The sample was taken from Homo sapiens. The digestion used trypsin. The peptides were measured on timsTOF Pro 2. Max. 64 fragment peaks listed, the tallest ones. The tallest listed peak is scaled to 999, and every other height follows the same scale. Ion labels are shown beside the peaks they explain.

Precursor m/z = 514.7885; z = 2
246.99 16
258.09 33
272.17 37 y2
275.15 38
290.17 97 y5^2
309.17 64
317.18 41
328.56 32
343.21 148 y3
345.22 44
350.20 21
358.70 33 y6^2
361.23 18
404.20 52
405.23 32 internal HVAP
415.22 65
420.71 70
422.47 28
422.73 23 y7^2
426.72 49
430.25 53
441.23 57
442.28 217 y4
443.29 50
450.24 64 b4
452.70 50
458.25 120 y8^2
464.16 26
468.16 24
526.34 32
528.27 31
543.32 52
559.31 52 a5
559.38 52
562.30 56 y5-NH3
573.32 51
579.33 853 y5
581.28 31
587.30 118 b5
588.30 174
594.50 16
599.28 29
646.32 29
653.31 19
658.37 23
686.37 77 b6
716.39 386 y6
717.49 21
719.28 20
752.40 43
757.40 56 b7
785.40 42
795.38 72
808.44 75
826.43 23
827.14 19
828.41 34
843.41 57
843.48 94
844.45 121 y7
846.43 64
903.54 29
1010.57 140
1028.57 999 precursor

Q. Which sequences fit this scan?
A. IAQHHVAPR
ID confidence: 99%
Other contenders: none in contention

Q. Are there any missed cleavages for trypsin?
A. None.